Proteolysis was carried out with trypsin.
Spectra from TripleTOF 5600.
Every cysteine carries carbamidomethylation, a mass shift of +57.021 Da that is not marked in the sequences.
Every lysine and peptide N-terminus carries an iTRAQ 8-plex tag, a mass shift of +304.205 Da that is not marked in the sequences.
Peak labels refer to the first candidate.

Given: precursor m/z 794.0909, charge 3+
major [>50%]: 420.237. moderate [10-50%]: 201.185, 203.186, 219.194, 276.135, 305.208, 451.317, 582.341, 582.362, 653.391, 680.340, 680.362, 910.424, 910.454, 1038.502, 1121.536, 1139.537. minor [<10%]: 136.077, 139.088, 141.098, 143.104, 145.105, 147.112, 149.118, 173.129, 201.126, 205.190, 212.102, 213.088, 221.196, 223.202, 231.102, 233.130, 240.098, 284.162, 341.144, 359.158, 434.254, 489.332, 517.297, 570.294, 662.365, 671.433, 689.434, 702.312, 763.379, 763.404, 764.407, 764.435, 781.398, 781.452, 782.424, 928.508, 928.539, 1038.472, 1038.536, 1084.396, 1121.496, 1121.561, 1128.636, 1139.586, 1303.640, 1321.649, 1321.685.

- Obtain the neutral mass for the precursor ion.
  2379.251 Da; that is (m/z − 1.00728) times 3.

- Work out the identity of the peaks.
  451.32: y1 +K, 582.36: y2 +M, 653.39: y3 +A, 781.45: y4 +Q, 928.51: y5 +F, 1128.64: y7 +SL, 420.24: b1 +D, 517.30: b2 +P, 680.36: b3 +Y, 781.40: b4 +T, 910.45: b5 +E, 1038.50: b6 +Q, 1139.54: b7 +T, 764.44: y4-17, 763.40: b4-18, 1121.54: b7-18, 1321.65: b9-18, 276.14: internal FQ, 341.14: internal TEQ-18, 359.16: internal TEQ, 136.08: immonium Y

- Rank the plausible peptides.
  DPYTEQTISLFQAMK, probability 99%

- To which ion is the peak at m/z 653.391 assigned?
  mz=653.391; ion=y3; description=the last 3 residues (AMK), charge 1+

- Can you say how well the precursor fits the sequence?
  The theoretical m/z is 794.0941, which gives an error of -4.1 ppm.

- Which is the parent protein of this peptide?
  Plectin (PYGM, A0ABI7VTX6), residues 4159 to 4173.

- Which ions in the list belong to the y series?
  y1, y2, y3, y4, y5 and y7.